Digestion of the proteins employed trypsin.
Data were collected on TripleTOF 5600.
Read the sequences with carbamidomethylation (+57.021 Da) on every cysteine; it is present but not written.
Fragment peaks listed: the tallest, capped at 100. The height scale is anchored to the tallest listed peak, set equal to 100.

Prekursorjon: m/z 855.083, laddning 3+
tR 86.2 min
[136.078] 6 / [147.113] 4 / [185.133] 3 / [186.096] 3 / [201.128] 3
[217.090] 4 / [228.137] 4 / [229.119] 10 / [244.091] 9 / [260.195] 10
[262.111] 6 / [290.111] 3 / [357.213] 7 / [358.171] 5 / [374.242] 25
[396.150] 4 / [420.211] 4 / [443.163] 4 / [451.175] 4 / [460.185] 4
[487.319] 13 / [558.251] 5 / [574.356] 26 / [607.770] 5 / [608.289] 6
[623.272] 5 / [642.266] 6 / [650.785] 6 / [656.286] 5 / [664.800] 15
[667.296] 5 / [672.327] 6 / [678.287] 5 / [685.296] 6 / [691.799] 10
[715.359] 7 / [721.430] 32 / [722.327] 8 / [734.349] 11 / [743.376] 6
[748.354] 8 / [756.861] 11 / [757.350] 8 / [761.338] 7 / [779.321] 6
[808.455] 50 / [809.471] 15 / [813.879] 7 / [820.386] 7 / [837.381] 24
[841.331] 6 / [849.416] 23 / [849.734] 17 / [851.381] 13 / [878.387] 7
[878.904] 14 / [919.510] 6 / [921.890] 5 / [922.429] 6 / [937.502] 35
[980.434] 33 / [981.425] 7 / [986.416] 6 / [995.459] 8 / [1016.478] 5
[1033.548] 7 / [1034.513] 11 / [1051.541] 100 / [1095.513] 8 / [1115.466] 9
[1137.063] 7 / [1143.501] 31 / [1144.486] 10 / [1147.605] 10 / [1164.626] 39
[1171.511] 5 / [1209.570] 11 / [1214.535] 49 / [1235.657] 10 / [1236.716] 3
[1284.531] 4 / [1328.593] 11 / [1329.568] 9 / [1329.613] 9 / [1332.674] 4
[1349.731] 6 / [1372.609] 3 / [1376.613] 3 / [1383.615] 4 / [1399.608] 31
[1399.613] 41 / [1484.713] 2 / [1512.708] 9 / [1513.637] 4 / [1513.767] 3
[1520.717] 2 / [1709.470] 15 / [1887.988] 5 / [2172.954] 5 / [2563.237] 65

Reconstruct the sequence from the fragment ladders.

Given a precursor m/z of 855.083 and a charge of 3+, the neutral mass equals 2562.227 Da.

y-ion series, C-terminus onward, starting at 19.018 (water plus a proton):
y1 147.113: +128.095 = K
y2 260.195: +113.082 = L/I
y3 374.242: +114.047 = N
y4 487.319: +113.077 = L/I
y5 574.356: +87.037 = S
y6 721.430: +147.074 = F
y7 808.455: +87.025 = S
y8 937.502: +129.047 = E
y9 1051.541: +114.039 = N
y10 1164.626: +113.085 = L/I
y11 1235.657: +71.031 = A
Mass difference, last y ion to MH+: 1327.58 = an unresolved gap

b ions read from the N-terminal end; the starting point is a proton (1.007):
b2 229.119: +228.112 = maybe D + L/I, or E + V, or M + P; order not shown
b ion 851.381: +622.262 = an unresolved gap
b ion 980.434: +129.053 = E
b ion 1143.501: +163.067 = Y
b ion 1214.535: +71.034 = A
b ion 1328.593: +114.058 = N
b ion 1399.613: +71.020 = A
b ion 1512.708: +113.095 = L/I

These steps get as far as [gap 228.112][gap 622.262]EYANALNESFSLNLK, leaving the gaps open. Leu and Ile weigh the same, so both are written L.

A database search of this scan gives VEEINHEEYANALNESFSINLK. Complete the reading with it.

228.112 = VE (calculated 228.111)
622.262 = EINHE (calculated 622.271)
The whole peptide comes to 2562.224 Da, against 2562.227 measured.

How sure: 99%
Peak annotations: 147.11: y_1, 260.20: y_2, 374.24: y_3, 487.32: y_4, 574.36: y_5, 721.43: y_6, 808.46: y_7, 937.50: y_8, 1051.54: y_9, 1164.63: y_10, 1235.66: y_11, 1349.73: y_12, 229.12: b_2, 851.38: b_7, 980.43: b_8, 1143.50: b_9, 1214.54: b_10, 607.77: b_10++, 1328.59: b_11, 664.80: b_11++, 1399.61: b_12, 1512.71: b_13, 756.86: b_13++, 813.88: b_14++, 878.39: b_15++, 995.46: b_17++, 1095.51: b_19++, 357.21: y_3-NH3, 1033.55: y_9-H2O, 1034.51: y_9-NH3, 1147.61: y_10-NH3, 1332.67: y_12-NH3, 656.29: b_11-NH3++, 691.80: b_12-NH3++, 2172.95: b_19-NH3, 1484.71: a_13, 849.42: p-NH3+++, 2563.24: p, 228.14: IN internal, 396.15: HEE internal, 136.08: immonium Y